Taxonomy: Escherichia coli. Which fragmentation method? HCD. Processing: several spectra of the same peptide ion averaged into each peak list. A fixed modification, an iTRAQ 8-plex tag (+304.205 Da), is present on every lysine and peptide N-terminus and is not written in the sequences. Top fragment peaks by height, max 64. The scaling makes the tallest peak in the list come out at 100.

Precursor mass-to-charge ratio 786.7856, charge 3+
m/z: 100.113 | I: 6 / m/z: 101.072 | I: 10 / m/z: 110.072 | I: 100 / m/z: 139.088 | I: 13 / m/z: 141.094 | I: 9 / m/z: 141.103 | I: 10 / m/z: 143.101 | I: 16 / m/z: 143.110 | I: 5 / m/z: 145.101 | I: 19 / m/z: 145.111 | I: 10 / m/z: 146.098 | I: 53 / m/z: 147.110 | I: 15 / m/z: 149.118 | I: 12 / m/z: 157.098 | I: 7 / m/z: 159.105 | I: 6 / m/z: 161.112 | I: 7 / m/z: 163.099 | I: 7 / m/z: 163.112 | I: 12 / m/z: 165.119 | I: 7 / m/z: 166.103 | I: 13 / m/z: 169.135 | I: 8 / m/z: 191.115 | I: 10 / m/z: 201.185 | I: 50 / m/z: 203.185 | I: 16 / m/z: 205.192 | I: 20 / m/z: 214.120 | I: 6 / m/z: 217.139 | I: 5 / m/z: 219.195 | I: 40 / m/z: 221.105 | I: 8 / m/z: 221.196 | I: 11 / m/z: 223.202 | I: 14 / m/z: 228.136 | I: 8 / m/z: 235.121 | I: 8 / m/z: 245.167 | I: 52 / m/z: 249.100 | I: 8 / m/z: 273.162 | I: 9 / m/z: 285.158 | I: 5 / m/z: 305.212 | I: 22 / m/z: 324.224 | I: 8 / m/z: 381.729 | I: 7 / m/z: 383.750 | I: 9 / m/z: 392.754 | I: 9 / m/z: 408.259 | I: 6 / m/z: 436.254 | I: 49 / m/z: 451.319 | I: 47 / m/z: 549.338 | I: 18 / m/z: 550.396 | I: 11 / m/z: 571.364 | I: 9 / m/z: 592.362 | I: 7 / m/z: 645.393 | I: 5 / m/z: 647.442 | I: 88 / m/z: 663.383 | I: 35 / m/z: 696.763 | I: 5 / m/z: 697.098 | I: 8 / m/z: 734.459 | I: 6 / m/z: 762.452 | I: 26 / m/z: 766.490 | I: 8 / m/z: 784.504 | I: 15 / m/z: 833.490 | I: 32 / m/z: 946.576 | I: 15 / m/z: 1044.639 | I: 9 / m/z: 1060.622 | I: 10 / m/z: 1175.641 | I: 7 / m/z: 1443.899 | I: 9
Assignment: MINVALNN[Deamidated]GTLQHPVK
Probability correct: 95%
Modifications: deamidation on N8
Elemental formula: C90[13C]14H176N28[15N]2O29S
Bond coverage: 12 of 15
From protein: Small ribosomal subunit protein uS5 (rpsE, P0A7W1)
Residues: 71-86
Organism: Escherichia coli
Order not fixed by the main ion series: G9-Q12
Fragment ions:
immonium Q: 101.072
immonium H: 110.072
internal NV: 214.120
internal IN: 228.136
internal HP: 235.121
internal NVA: 285.158
intact tag: 305.212
y3++: 324.224
y4++: 392.754
a1: 408.259
b1: 436.254
y1: 451.319
b2: 549.338
y2: 550.396
y8++: 592.362
y3: 647.442
b3: 663.383
a4: 734.459
b4: 762.452
y4-H2O: 766.490
y4: 784.504
b5: 833.490
b6: 946.576
b7: 1060.622
b8: 1175.641